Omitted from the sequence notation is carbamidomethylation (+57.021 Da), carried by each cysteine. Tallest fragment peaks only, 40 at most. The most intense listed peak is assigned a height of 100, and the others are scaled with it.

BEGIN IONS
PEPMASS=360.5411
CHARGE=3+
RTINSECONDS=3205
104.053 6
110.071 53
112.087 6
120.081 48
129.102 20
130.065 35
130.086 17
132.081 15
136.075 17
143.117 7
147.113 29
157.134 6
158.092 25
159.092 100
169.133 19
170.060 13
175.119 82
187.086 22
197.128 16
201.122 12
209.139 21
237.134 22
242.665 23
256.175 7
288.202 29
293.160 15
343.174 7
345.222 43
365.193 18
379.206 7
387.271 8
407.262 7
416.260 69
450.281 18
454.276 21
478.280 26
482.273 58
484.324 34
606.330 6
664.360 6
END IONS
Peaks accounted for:
* 159.092 = imm W
* 175.119 = y1
* 416.260 = y4
* 110.071 = imm H
* 345.222 = y3
* 288.202 = y2
* 478.280 = b5
* 158.092 = y1-NH3
* 237.134 = b2
* 209.139 = a2
* 450.281 = a5
* 365.193 = b4
* 293.160 = y5-NH3++
* 664.360 = b6
* 112.087 = imm R-NH3
Sequences that fit:
1. HVAGLWAGLR | 99%
Theoretical neutral mass: 1078.6036 Da
Share of listed intensity explained: 54%
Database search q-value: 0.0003
Protein: EMILIN-1 (EMILIN1, Q9Y6C2)
Residues: 754-763
Taxon: Homo sapiens
Neutral mass: 1078.601 Da

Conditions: The sample analysed here came from Homo sapiens. Frozen tumor tissue digested with trypsin; label-free nanoLC-MS/MS on Ultimate 3000 RSLC with EASY-Spray C18 50 cm column coupled to Q Exactive Plus, data-dependent top-15 HCD acquisition. Sample details: material: tumor tissue; clinical group: adamantinomatous craniopharyngioma. The enzyme used for digestion was trypsin. How were the spectra acquired? On Q Exactive Plus, using HCD.